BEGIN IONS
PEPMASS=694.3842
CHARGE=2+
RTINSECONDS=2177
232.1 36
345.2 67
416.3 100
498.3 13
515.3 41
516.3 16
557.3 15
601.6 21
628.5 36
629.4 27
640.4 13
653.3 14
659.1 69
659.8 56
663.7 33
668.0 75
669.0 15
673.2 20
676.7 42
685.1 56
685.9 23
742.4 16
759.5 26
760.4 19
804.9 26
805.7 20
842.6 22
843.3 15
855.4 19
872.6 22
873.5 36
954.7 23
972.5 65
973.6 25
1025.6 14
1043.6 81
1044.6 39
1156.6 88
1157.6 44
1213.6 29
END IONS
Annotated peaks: 232.1 = y2, 345.2 = y3, 416.3 = y4, 498.3 = b5-H2O, 515.3 = y5, 601.6 = y11(2+), 628.5 = y6, 629.4 = b6, 685.1 = p-H2O(2+), 742.4 = b7-H2O, 759.5 = y7, 760.4 = b7, 855.4 = b8-H2O, 872.6 = y8, 873.5 = b8, 972.5 = b9, 973.6 = b9+i, 1025.6 = b10-H2O, 1043.6 = b10, 1044.6 = b10+i, 1156.6 = b11, 1157.6 = b11+i, 1213.6 = b12
Potential peptides:
  SVEAEIMLVAIGR (0.99)
Molecular formula: C60H106N16O19S
Error: -0.2 ppm
Matched intensity: 65%
Cleavages seen: 9 of 12
Neutral mass: 1386.754 Da
Order not fixed by the main ion series: S1-V2, E3-E5

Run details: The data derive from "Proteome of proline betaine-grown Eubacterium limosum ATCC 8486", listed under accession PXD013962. The sample material stems from Eubacterium limosum. Conditions of this sample: strain: ATCC 8486; material: cells; medium: defined medium with 50 mM proline betaine; treatment: growth substrate proline betaine. Proteolysis: trypsin. The data come from Orbitrap Fusion. Fragment masses are of low resolution, good to about 0.5 m/z.